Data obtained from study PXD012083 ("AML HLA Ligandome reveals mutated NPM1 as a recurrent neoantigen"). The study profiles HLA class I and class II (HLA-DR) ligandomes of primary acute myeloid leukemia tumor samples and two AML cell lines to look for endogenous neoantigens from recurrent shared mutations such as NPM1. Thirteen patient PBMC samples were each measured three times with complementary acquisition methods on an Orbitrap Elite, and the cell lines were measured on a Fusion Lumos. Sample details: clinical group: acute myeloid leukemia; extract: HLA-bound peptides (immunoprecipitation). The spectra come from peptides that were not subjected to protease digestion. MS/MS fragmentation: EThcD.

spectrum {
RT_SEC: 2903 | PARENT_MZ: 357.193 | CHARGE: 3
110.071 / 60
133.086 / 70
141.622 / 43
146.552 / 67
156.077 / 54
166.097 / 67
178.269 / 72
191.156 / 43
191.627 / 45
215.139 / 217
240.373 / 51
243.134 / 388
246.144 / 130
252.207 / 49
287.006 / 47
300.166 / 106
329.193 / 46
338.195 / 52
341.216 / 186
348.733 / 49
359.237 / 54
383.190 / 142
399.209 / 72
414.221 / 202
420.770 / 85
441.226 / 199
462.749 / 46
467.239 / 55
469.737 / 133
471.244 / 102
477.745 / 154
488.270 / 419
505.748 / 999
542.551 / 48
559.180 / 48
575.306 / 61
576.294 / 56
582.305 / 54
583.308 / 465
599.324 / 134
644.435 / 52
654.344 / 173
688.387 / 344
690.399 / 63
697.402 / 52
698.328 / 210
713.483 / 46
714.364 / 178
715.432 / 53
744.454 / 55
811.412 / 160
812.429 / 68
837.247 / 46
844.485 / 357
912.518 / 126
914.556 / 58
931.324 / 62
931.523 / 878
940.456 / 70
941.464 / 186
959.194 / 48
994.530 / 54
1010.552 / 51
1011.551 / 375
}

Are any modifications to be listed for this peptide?
Negative.

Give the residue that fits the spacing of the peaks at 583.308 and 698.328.
Here the gap is 115.020, a match for aspartate (D) with its residue mass of 115.027.

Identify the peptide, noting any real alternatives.
LELDSIRSH - 0.99

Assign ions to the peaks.
y1 156.077, y3 399.209, y5 599.324, y5++ 300.166, y7++ 414.221, z3 383.190, z5 583.308, z6 698.328, z7 811.412, z8 940.456, b2 243.134, b4 471.244, c4 488.270, c5 575.306, c6 688.387, c7 844.485, c8 931.523, y5-NH3 582.305, y8-H2O++ 469.737, z7+H 812.429, z8+H 941.464, a2 215.139, imm(H) 110.071

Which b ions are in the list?
b2 and b4.

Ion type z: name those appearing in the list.
z3, z5, z6, z7 and z8.

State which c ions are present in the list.
c4, c5, c6, c7 and c8.

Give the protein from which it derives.
ADP-ribosylation factor-like protein 2 (ARL2, P36404), residues 142 to 150.